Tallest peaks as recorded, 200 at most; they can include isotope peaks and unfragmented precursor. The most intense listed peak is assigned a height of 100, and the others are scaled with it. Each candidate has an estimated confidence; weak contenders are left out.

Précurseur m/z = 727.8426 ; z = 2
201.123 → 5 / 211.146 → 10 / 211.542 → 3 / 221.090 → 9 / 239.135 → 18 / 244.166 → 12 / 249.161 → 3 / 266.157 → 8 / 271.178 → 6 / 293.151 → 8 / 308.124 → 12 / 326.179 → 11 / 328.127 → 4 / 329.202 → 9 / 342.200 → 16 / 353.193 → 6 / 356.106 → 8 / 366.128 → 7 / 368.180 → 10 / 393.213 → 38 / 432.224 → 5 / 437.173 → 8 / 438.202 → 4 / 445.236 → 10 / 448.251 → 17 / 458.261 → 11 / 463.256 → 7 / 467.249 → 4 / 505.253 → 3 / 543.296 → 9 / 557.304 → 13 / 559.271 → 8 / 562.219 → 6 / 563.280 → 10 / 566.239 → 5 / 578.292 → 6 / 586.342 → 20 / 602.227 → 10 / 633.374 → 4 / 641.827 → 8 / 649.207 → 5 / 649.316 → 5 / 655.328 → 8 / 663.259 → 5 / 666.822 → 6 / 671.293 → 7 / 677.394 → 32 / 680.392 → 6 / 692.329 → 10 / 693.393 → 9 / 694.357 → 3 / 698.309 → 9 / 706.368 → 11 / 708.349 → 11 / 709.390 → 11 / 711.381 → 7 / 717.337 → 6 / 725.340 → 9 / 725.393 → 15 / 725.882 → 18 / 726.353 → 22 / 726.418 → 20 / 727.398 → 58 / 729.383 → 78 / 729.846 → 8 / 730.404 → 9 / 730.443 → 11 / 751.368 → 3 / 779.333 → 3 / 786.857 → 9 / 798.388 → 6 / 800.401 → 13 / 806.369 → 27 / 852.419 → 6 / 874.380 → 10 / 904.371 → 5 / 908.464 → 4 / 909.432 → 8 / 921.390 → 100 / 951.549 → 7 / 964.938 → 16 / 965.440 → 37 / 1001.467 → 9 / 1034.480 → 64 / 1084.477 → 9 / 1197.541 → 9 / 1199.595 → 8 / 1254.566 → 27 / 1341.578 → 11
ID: LSGYIDNEDSSVR
Estimated confidence: secure
Error: +1.5 ppm
Share of listed intensity explained: 28%
Bonds covered: 9 of 12
Residues whose order the peaks leave open: S10-R13
Peak assignments: 448.251 = y4, 563.280 = y5 +D, 692.329 = y6 +E, 806.369 = y7 +N, 921.390 = y8 +D, 1034.480 = y9 +I, 1197.541 = y10 +Y, 1254.566 = y11 +G, 1341.578 = y12 +S, 671.293 = y12++, 201.123 = b2 +LS, 649.316 = b6, 904.371 = y8-NH3, 874.380 = b8-H2O, 308.124 = SGY internal

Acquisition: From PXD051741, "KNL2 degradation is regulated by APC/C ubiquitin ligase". The sample under study is from Arabidopsis thaliana. Experimental condition: extract: IgG bead affinity purification, in-gel tryptic digest. Protease used: trypsin. Recorded on maXis.